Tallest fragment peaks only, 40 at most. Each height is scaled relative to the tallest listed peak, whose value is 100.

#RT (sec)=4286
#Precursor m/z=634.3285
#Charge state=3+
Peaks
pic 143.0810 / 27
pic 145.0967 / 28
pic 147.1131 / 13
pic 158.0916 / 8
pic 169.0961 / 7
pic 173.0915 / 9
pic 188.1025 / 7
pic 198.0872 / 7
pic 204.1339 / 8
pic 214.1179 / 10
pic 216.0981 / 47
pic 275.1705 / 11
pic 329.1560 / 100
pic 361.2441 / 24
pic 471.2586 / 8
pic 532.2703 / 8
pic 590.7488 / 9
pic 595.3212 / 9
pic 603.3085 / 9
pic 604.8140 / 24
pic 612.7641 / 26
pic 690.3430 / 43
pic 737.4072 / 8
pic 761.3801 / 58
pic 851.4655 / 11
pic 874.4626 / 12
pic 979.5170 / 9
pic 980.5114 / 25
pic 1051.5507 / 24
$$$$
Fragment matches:
mz,ion
147.1131,y(1)
204.1339,y(2)
275.1705,y(3)
532.2703,y(5)
603.3085,y(6)
690.3430,y(7)
761.3801,y(8)
874.4626,y(9)
143.0810,b(2)
214.1179,b(3)
471.2586,b(6)
595.3212,b(8)-H2O
198.0872,int AGS-H2O
216.0981,int AGS
Plausible peptides:
  AAATGVAAAAGSQLASAQEAGK [almost certain]
Modified residues: none | Elemental formula: C78H133N25O30 | Precursor error: -0.7 ppm | Intensity explained: 46% | Backbone bonds with an ion: 11 of 21 | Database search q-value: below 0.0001 | From protein: Uncharacterized protein (CHLRE_06g263250v5, A0A2K3DMT2) | Neutral mass: 1899.964 Da | Residues the ladder does not order: T4-V6, A7-Q13, Q18-E19

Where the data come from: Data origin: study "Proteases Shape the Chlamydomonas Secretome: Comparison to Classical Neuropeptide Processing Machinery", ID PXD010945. The sample analysed here came from Chlamydomonas reinhardtii. Soluble mating secretome separated by SDS-PAGE, gel slices in-gel digested with trypsin; nanoUPLC C18 reversed-phase, 3-35% acetonitrile gradient, Orbitrap Fusion DDA; Mascot search. Experimental condition: material: soluble secretome of mating gametes; extract: SDS-PAGE gel slice, tryptic digest. Proteins were cut into peptides with trypsin. Instrument of acquisition: Orbitrap Fusion.